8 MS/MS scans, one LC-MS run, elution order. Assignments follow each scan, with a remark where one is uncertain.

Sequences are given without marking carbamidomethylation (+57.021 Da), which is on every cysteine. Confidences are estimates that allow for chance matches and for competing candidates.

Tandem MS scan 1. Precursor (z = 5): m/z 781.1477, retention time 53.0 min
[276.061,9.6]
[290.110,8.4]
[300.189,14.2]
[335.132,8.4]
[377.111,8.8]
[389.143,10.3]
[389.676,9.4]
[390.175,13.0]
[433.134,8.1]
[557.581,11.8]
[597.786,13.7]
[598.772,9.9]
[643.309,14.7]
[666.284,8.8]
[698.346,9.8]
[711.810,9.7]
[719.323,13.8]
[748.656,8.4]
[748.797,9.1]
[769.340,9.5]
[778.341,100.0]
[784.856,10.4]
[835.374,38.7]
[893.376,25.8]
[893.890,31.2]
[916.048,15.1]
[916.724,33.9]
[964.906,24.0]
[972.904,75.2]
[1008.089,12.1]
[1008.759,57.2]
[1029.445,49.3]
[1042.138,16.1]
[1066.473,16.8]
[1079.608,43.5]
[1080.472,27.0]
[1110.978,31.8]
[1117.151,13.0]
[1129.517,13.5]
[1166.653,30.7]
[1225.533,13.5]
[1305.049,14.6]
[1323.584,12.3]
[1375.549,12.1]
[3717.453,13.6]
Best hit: FAGNYDLVYLHCEVYLCDTMNEKCKPTCSGTR (prob. 90%)
Peak identities: 778.341 is y7, 972.904 is y16^2, 1029.445 is y17^2, 835.374 is y14^2, 1110.978 is y18^2, 1066.473 is y9, 1042.138 is b25^3, 916.048 is y22^3, 1305.049 is y21^2, 719.323 is y12^2, 597.786 is y10^2, 1117.151 is y27^3, 390.175 is b4, 1008.089 is y24^3, 784.856 is y13^2, 389.676 is y7^2, 377.111 is int CDT, 335.132 is int GNY

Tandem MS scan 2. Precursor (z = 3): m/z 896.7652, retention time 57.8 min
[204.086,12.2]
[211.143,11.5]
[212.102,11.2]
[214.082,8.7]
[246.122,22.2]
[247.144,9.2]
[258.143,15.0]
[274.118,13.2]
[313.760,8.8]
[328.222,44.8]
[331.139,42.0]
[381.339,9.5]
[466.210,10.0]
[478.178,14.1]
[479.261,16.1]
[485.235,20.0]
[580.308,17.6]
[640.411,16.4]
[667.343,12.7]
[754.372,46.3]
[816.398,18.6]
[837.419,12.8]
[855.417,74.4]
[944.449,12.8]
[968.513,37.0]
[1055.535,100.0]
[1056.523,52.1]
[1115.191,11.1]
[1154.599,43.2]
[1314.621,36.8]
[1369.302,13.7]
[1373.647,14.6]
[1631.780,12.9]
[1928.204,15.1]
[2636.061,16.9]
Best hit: SWGIGAPSSVNPGYCVSLTSSTGFQK at M+1 (prob. 90%)
Peak identities: 1055.535 is y10, 855.417 is y8, 1056.523 is b11, 754.372 is y7, 1154.599 is y11, 331.139 is b3, 968.513 is y9, 1314.621 is y12, 246.122 is a2, 485.235 is int PSSVN, 816.398 is y15^2, 580.308 is y5, 479.261 is y4, 258.143 is y2-17, 1373.647 is b14, 478.178 is int PGYC, 274.118 is b2, 1631.780 is y15, 837.419 is y8-18, 667.343 is y6, 212.102 is int NP

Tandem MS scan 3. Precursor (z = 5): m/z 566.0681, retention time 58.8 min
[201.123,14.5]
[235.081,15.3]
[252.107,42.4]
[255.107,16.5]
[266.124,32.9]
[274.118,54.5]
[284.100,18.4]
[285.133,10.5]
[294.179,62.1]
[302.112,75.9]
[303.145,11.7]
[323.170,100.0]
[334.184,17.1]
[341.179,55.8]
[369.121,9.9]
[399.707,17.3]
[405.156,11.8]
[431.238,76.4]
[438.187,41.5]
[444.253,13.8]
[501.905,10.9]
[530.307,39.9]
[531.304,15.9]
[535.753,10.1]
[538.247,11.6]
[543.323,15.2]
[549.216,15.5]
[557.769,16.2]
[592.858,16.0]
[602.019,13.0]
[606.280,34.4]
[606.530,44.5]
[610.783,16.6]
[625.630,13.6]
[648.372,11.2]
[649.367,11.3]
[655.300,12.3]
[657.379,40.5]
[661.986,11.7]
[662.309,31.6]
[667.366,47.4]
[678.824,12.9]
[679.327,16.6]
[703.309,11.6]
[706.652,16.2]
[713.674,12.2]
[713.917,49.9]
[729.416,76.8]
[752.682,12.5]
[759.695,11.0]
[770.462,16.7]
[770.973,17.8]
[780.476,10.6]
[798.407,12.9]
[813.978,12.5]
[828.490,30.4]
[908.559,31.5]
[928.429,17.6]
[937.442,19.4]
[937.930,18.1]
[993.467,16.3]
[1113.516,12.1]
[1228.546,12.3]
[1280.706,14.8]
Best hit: EGSIWNHQPCFLKDWEMHVHFK at M+1 (prob. 90%)
Peak identities: 431.238 is y3, 294.179 is y2, 667.366 is y5, 438.187 is int WNH, 530.307 is y4, 937.442 is y14^2, 928.429 is y14-18^2, 399.707 is y6^2, 334.184 is y5^2, 679.327 is y10^2 iso1, 678.824 is y10^2, 798.407 is y6, 1228.546 is y9, 713.674 is y16^3, 1113.516 is y8, 405.156 is int PCF

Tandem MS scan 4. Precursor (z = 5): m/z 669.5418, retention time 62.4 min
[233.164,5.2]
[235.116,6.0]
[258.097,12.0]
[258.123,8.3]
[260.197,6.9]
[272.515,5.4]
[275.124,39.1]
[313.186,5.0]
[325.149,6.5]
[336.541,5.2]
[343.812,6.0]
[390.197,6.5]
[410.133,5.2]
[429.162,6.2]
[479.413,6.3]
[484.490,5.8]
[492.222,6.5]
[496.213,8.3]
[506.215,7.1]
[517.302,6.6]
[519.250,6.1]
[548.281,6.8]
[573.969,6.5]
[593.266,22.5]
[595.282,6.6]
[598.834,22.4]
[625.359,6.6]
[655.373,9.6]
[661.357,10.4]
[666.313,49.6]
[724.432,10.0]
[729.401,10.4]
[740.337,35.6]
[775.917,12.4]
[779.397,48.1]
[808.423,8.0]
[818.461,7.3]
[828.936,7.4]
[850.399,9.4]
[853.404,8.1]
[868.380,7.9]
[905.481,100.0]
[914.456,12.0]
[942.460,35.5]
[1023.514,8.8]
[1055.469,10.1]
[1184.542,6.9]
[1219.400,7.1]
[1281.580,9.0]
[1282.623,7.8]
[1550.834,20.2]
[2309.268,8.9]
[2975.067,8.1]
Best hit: HHPFFLYWAVDATHAPVYASKPFLGTSQR (prob. 90%)
Peak identities: 905.481 is y8, 666.313 is b5, 779.397 is b6, 275.124 is b2, 942.460 is b7, 1550.834 is y14, 775.917 is y14^2, 661.357 is y6, 1023.514 is y19^2, 258.123 is int WA, 808.423 is y7, 548.281 is y5, 517.302 is y9^2, 390.197 is b6^2, 519.250 is b4, 235.116 is int HP, 313.186 is int SKP

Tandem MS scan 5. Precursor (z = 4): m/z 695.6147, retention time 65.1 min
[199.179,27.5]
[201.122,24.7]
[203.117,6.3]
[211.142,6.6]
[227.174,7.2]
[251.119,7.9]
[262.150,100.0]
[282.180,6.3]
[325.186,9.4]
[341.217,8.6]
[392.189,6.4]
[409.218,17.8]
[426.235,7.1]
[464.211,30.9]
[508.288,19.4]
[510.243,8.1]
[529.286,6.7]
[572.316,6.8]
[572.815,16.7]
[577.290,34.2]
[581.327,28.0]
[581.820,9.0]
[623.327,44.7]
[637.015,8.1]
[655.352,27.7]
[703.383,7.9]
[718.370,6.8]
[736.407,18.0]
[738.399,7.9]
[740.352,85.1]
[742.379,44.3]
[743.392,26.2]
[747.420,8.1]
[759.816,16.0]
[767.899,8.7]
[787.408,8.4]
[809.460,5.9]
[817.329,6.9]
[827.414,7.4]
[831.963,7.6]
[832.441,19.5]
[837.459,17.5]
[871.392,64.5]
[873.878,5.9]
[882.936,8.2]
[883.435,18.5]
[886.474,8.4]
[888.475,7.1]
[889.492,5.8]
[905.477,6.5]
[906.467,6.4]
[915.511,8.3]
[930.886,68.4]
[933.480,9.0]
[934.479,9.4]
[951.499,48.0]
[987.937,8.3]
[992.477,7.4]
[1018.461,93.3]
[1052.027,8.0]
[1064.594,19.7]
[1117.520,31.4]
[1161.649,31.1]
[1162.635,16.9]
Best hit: VSLGKCQLKSLGFDKVFMYLSDSR at M+1 (prob. 90%)
Peak identities: 262.150 is y2, 1018.461 is y8, 740.352 is y6, 871.392 is y7, 577.290 is y5, 1117.520 is y9, 464.211 is y4, 883.435 is y15^2 iso1, 886.474 is b8, 882.936 is y15^2, 282.180 is b3-18

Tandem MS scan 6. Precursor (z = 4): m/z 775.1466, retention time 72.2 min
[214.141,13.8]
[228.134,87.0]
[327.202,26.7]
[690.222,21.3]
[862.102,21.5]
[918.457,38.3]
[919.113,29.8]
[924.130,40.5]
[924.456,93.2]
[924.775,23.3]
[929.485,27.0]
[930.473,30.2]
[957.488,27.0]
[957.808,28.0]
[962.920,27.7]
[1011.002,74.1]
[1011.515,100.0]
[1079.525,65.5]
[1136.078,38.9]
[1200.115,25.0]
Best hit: NLVWNAGALHYSDEVEIIQGLTRMPGGR at M+1 (prob. 75%); else NLVWN(deam)AGALHYSDEVEIIQGLTRMPGGR (prob. 15%)
Peak identities, taking the likeliest candidate: 228.134 is b2, 1011.002 is y18^2, 1079.525 is y19^2, 924.130 is y25^3, 1136.078 is y20^2, 929.485 is y17^2, 327.202 is b3, 1200.115 is y22^2, 862.102 is y24^3

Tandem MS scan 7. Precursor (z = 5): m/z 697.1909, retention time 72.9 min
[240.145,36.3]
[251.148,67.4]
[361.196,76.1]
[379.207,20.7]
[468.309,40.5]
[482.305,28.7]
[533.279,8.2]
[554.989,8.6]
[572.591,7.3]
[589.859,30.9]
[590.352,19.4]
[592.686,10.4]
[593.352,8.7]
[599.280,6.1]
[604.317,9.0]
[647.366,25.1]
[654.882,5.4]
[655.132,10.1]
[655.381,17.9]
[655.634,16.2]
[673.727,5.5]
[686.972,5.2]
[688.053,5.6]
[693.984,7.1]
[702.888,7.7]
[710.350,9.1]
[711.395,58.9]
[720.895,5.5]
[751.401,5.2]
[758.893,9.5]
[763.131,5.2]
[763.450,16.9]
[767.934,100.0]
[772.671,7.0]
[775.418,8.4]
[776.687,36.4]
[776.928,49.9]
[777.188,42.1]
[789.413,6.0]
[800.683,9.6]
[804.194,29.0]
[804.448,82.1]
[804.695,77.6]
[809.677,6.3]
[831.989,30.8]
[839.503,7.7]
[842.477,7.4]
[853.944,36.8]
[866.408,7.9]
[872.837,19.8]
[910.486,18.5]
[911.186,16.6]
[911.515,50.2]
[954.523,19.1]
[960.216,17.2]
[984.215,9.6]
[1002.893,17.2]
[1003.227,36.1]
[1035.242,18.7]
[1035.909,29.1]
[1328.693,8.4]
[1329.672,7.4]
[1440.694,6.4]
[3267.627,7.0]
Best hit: HIQPGAFDTLDRLLELKLQDNELRALPPLR (prob. 99%)
Peak identities: 767.934 is y13^2, 361.196 is b3-18, 251.148 is b2, 711.395 is y12^2, 911.515 is y23^3 iso1, 468.309 is y8^2, 853.944 is b15^2, 1003.227 is y26^3 iso1, 589.859 is y10^2, 831.989 is y14^2, 482.305 is y4, 647.366 is y11^2, 379.207 is b3, 872.837 is y22^3, 1035.242 is y27^3, 910.486 is b16^2, 1002.893 is y26^3, 960.216 is y24^3, 911.186 is y23^3, 592.686 is y15^3, 604.317 is b6, 554.989 is y14^3, 533.279 is b5, 866.408 is b8, 702.888 is y12-17^2, 789.413 is b14^2, 763.131 is y19^3

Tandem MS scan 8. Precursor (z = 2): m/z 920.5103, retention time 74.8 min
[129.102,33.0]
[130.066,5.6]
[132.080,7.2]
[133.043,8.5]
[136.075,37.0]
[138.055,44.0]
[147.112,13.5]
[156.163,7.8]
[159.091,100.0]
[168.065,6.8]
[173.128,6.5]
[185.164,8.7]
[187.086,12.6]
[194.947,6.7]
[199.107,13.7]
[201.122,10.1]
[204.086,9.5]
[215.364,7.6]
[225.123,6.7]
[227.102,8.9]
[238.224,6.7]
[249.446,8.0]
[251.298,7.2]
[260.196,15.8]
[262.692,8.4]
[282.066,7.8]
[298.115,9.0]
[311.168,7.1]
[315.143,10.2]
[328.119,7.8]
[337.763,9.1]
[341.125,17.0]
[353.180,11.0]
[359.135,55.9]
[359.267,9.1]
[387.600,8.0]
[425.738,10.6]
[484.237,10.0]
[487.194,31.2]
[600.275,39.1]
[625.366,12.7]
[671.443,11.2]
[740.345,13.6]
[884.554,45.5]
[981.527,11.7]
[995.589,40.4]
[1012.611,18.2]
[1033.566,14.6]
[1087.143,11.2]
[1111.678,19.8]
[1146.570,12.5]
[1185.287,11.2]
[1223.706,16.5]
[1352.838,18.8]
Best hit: DGWQLQVQGGVAQLVIK at M+1 (prob. 90%)
Peak identities: 159.091 is imm(W), 359.135 is b3, 884.554 is y9, 995.589 is y10-17, 600.275 is b5, 129.102 is y1-18, 487.194 is b4, 1111.678 is y11, 1012.611 is y10, 341.125 is b3-18, 260.196 is y2, 147.112 is y1, 671.443 is y6, 315.143 is int WQ, 359.267 is y3

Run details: Origin (species): Homo sapiens. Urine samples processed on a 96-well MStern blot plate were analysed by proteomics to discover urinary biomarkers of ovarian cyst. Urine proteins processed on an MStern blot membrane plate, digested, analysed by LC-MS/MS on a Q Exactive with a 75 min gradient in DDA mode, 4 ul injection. Sample conditions: material: urine; method: MStern blot, Q Exactive, 75 min gradient, DDA. The enzyme used for digestion was trypsin. Ion dissociation was performed by HCD.